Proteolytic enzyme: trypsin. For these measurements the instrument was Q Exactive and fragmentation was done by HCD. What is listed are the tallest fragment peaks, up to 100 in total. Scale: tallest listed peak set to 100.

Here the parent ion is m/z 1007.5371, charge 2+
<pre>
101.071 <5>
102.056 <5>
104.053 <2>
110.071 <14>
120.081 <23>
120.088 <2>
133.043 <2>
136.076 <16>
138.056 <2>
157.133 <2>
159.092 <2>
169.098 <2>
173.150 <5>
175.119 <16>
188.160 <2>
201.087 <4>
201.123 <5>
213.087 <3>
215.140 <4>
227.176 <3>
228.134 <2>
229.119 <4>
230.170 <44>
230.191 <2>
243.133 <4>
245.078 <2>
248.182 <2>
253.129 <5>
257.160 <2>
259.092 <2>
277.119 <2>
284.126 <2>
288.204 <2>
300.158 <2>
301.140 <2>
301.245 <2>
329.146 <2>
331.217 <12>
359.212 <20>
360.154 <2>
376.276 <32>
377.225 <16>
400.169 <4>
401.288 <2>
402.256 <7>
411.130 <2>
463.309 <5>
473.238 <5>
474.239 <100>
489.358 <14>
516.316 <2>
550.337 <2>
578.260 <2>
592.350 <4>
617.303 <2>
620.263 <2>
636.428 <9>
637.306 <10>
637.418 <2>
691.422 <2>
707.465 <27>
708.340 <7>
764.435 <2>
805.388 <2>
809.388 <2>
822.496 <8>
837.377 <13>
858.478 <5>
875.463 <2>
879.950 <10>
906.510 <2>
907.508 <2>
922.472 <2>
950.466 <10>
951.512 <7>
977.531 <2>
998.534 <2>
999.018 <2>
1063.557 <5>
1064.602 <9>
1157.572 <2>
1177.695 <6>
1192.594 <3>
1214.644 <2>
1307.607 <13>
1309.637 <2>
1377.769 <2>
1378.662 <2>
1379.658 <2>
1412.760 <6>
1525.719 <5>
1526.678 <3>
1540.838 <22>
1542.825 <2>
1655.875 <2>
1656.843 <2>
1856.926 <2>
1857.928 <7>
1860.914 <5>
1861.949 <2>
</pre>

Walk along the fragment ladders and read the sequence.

For precursor m/z 1007.5371 and charge 2+: neutral mass 2013.060 Da.

y series | from C-terminus | start H2O + H+ (19.018):
y1 376.276: +357.258 = K(+229.16)
y2 489.358: +113.082 = L/I
y3 636.428: +147.070 = F
y4 707.465: +71.037 = A
y5 822.496: +115.031 = D
y ion 1177.695: +355.199 = an open gap
y ion 1377.769: +200.074 = a gap (could be A + E, in either order)
y ion 1540.838: +163.069 = Y
y ion 1655.875: +115.037 = perhaps D
Mass difference, last y ion to MH+: 358.19 = E with the terminal +229.16

b ions in order from the N-terminus, measured from a proton (1.007):
b1 359.212: +358.205 = E with the terminal +229.16
b2 474.239: +115.027 = perhaps D
b3 637.306: +163.067 = Y
b4 708.340: +71.034 = A
b5 837.377: +129.037 = E
b6 950.466: +113.089 = L/I
b7 1063.557: +113.091 = L/I
b8 1192.594: +129.037 = E
b9 1307.607: +115.013 = D
b10 1378.662: +71.055 = A
b11 1525.719: +147.057 = F
From the last b ion to the whole peptide (MH+ - H2O): 470.34 = a gap (could be K(+229.16) + L/I, in either order)

These steps get as far as [+229.1629]-E{115.027}YAELLEDAFLK[+229.1629], leaving the gaps open. Leu and Ile weigh the same, so both are written L.

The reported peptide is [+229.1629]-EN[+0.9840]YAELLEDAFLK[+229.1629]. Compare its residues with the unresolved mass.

- N[+0.9840]: calculated 115.027, observed 115.027
Total: 2013.071 Da calculated, 2013.060 Da from the precursor.

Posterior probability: 0.90
Annotated peaks:
imm(E)	102.06
imm(F)	120.08
imm(Y)	136.08
int. AE	201.09
int. EL-CO	215.14
int. LL	227.18
tag ion	230.17
int. EL	243.13
int. ED	245.08
a1	331.22
b1	359.21
y1	376.28
b2	474.24
y2	489.36
y3	636.43
b3	637.31
y4	707.47
b4	708.34
a5	809.39
y5	822.50
b5	837.38
a6	922.47
b6	950.47
prec-H2O^2	998.53
prec-NH3^2	999.02
b7	1063.56
y7	1064.60
y8	1177.70
b8	1192.59
b9	1307.61
y10	1377.77
b10	1378.66
b10 iso1	1379.66
b11	1525.72
y11	1540.84
y12	1655.88